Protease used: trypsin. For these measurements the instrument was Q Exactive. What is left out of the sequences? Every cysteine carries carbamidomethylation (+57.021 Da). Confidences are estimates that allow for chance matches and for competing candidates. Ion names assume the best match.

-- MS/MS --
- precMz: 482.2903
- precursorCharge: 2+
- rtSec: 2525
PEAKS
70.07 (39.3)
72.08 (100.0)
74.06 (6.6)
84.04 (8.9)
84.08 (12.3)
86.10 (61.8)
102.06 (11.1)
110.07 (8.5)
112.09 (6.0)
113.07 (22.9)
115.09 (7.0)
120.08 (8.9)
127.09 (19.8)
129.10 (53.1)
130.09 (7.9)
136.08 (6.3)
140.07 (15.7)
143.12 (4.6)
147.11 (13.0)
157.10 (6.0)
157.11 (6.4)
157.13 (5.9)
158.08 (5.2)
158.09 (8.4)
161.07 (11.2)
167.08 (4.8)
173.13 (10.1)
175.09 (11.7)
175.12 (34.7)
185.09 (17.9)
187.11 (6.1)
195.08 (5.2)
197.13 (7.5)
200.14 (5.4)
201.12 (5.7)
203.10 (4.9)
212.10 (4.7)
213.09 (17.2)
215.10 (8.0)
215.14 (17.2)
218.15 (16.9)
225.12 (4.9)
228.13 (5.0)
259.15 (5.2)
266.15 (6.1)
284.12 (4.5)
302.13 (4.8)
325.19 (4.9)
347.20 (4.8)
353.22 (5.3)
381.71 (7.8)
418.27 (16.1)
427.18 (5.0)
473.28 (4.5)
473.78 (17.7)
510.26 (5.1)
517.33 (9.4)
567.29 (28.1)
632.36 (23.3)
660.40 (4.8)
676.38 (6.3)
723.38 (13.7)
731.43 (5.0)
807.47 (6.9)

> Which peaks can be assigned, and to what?
175.12 y1 +R; 660.40 y6; 807.47 y7 +F; 676.38 b6; 157.11 y1-H2O; 158.09 y1-NH3; 473.28 prec-H2O^2; 473.78 prec-NH3^2; 74.06 imm T; 86.10 imm L/I; 112.09 imm R-NH3; 120.08 imm F

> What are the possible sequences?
{"RFALSTLR": "very strong, 98%"}

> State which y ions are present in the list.
y1, y6 and y7.

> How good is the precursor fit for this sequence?
m/z calculated: 482.2904. Resulting error: -0.1 ppm.

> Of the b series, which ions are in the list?
b6.

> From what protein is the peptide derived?
Cytochrome P450 2J2 (A0A8C4HJK8), residues 373 to 380; it is shared, with other genes numbering 6.